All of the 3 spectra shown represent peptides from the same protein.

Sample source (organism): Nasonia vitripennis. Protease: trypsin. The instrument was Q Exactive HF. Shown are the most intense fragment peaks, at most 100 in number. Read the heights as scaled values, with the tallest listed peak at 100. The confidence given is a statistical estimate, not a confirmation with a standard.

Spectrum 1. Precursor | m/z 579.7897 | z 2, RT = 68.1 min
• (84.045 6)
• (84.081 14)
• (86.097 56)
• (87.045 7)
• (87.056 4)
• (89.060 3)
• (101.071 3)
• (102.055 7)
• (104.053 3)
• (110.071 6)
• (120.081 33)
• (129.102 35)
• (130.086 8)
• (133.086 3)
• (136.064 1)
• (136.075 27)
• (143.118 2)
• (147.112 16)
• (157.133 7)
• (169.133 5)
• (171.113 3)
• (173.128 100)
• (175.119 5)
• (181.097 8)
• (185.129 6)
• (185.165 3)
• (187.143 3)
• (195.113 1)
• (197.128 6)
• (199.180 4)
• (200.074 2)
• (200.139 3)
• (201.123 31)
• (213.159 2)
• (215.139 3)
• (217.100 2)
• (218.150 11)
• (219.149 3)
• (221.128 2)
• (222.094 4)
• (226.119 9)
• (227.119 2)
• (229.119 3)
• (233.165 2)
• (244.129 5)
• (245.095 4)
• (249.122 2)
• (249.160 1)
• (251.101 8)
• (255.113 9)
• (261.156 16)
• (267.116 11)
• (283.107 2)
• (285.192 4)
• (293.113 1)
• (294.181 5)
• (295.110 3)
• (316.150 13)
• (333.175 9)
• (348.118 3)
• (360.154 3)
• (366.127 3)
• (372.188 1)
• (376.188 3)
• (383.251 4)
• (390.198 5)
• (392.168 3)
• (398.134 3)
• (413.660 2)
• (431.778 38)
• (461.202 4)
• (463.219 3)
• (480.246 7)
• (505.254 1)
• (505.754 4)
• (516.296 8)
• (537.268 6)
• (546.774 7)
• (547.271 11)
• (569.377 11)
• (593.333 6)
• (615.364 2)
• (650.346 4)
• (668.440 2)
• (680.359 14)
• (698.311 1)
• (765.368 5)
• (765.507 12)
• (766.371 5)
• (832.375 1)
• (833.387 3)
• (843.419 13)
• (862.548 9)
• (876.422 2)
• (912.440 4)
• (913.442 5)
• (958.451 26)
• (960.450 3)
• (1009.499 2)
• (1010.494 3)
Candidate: SLDYSLFDAK [0.99]
Assignments:
147.112,y1
218.150,y2
333.175,y3
480.246,y4
593.333,y5
680.359,y6
843.419,y7
958.451,y8
201.123,b2
316.150,b3
129.102,y1-H2O
130.086,y1-NH3
200.139,y2-H2O
463.219,y4-NH3
461.202,b4-H2O
173.128,a2
229.119,int LD
251.101,int YS
348.118,int DYS-H2O
366.127,int DYS
376.188,int LFD
84.081,imm(K-NH3)
86.097,imm(L/I)
120.081,imm(F)
136.075,imm(Y)
Apparently also in the isolation window: M[Oxidation]PFDLFENK, 2+, precursor 578.77. Ions: b2 245.095, y2 261.156, y3 390.198, y4 537.268, y5 650.346, y7 912.440, y8 1009.499

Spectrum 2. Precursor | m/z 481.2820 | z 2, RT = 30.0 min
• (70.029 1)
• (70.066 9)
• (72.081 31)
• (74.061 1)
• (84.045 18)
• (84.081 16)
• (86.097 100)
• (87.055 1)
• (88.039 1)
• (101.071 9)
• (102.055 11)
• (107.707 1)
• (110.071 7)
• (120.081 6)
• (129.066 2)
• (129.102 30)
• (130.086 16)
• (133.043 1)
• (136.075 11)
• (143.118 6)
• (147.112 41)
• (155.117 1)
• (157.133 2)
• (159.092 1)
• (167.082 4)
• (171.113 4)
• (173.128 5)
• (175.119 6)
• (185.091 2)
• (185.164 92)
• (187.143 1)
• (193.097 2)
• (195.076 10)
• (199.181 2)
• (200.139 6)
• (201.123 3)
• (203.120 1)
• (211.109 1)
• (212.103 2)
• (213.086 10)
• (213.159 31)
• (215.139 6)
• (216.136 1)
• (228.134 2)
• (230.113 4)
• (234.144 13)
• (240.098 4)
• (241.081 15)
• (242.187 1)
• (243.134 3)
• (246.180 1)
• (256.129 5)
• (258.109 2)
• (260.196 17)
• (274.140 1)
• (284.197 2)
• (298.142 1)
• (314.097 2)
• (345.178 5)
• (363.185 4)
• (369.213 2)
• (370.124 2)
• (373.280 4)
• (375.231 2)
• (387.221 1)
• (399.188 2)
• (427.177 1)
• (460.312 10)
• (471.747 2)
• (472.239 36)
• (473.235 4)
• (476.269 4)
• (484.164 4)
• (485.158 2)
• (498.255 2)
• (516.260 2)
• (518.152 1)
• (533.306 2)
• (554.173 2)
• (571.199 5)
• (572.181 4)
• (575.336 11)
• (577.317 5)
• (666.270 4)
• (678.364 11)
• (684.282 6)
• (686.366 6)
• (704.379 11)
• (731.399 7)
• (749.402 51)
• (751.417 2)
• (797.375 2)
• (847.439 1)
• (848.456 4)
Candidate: LVATTLESK [0.99]
Assignments:
147.112,y1
234.144,y2
363.185,y3
476.269,y4
577.317,y5
678.364,y6
749.402,y7
213.159,b2
284.197,b3
129.102,y1-H2O
130.086,y1-NH3
216.136,y2-H2O
345.178,y3-H2O
185.164,a2
143.118,int VA-CO
171.113,int VA
187.143,int TL-CO
215.139,int TL
243.134,int LE
256.129,int ATT-H2O
274.140,int ATT
387.221,int ATTL
72.081,imm(V)
74.061,imm(T)
84.045,imm(E-H2O)
84.081,imm(K-NH3)
86.097,imm(L/I)
102.055,imm(E)
Apparently also in the isolation window: QEEDSLLK, 2+, precursor 481.25. Ions: b2 258.109, y2 260.196, y3 373.280, y4 460.312, y5 575.336, y6 704.379

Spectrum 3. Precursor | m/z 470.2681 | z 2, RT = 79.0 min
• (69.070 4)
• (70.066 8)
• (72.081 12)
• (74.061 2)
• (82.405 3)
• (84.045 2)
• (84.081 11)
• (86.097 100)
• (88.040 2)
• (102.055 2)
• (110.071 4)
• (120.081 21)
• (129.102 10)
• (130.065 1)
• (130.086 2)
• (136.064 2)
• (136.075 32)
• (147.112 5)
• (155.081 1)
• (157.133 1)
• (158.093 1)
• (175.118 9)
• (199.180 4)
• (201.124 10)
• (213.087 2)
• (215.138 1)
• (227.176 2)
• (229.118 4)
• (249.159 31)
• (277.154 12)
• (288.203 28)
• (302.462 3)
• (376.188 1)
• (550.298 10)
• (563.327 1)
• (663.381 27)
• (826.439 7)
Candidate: IYLFDLR [0.99]
Assignments:
175.118,y1
288.203,y2
550.298,y4
663.381,y5
826.439,y6
277.154,b2
158.093,y1-NH3
249.159,a2
201.124,int DL-CO
229.118,int DL
376.188,int LFD
86.097,imm(L/I)
88.040,imm(D)
120.081,imm(F)
136.075,imm(Y)

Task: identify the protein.
Dynein axonemal assembly factor 10 (100116282, A0A7M7M702).

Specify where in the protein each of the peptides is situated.
SLDYSLFDAK (16-25), LVATTLESK (227-235), IYLFDLR (236-242).

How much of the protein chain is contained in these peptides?
The peptides cover 26 of the 357 residues, i.e. 7%.